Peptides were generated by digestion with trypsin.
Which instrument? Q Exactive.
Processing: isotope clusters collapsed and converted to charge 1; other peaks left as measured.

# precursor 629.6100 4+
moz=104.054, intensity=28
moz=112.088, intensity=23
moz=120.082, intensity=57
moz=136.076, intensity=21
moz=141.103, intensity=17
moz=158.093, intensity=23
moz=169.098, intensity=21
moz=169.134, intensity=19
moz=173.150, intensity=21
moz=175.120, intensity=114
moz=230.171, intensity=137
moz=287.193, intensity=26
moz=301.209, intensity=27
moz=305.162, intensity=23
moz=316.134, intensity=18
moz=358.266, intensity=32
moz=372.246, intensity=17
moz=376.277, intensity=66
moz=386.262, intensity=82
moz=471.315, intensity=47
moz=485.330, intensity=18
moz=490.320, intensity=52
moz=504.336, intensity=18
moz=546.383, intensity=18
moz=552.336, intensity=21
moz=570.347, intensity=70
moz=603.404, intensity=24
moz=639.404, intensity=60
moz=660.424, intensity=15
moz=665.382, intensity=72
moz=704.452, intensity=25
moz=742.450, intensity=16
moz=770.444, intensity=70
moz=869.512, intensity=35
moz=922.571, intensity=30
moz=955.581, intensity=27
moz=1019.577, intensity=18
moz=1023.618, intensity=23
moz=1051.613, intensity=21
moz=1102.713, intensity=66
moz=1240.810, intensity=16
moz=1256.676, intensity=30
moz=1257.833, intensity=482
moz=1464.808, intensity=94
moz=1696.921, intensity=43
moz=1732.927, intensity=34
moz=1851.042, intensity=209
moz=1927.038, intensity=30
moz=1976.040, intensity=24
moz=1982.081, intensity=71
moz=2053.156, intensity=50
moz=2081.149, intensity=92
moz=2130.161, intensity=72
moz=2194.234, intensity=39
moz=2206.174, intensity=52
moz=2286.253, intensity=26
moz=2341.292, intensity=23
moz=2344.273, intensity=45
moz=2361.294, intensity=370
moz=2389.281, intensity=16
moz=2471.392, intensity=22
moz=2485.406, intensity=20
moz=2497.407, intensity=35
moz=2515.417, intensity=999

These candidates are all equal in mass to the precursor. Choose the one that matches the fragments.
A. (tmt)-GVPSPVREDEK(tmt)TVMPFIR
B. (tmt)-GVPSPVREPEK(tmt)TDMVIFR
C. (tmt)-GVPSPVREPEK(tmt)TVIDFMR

(tmt)-GVPSPVREPEK(tmt)TDMVIFR, candidate B. Matched fragment ions of the b and y series: 10 for A, 14 for B and 9 for C.

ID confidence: very high
Matched peaks: 175.120 = y1 | 665.382 = y5 | 1464.808 = y10 | 2130.161 = y16 | 287.193 = b1 | 386.262 = b2 | 570.347 = b4 | 922.571 = b7 | 1051.613 = b8 | 1851.042 = b13 | 1982.081 = b14 | 2081.149 = b15 | 2194.234 = b16 | 2341.292 = b17 | 158.093 = y1-NH3 | 305.162 = y2-NH3 | 1732.927 = y12-NH3 | 552.336 = b4-H2O | 358.266 = a2 | 1023.618 = a8 | 2053.156 = a15 | 2515.417 = precursor | 104.054 = imm M | 112.088 = imm R-NH3 | 120.082 = imm F | 230.171 = whole tag